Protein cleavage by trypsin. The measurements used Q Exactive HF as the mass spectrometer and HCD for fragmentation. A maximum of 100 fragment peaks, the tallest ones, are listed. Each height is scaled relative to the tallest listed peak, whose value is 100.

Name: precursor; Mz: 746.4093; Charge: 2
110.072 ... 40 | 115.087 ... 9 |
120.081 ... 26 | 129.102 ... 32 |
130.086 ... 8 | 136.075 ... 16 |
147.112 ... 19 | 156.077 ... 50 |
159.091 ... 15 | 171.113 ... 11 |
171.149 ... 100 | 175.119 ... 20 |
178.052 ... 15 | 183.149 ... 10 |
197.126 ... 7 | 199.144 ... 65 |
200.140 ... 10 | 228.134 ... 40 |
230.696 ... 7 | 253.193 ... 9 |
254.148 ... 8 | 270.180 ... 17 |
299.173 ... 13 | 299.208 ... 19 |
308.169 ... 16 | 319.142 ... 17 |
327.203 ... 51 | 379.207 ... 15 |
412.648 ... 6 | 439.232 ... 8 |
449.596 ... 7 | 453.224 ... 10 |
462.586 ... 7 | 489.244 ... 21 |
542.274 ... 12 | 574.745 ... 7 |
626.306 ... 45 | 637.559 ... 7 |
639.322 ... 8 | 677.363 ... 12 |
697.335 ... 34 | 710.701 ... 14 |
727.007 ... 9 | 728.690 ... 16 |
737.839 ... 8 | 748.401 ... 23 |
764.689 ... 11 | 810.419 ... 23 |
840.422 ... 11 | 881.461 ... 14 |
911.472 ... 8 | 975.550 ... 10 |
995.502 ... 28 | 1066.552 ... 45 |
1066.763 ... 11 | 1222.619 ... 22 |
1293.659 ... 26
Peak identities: 156.077 [y1 +H], 319.142 [y2 +Y], 489.244 [y3 +K(+42.01)], 626.306 [y4 +H], 697.335 [y5 +A], 810.419 [y6 +L], 881.461 [y7 +A], 995.502 [y8 +N], 1066.552 [y9 +A], 1222.619 [y11 +GV], 1293.659 [y12 +A], 199.144 [b2 +VV], 270.180 [b3 +A], 327.203 [b4 +G], 171.149 [a2], 299.208 [a4], 171.113 [VA internal], 228.134 [VAG internal], 299.173 [NAL internal], 308.169 [HK(+42.01) internal], 379.207 [AHK(+42.01) internal], 542.274 [AHK(+42.01)Y internal], 110.072 [immonium H], 136.075 [immonium Y]
Peptide call: VVAGVANALAHK(+42.01)YH [90%]
Calculated mass: 1490.7994 Da; Precursor mass error: +3.1 ppm; Measured neutral mass: 1490.804 Da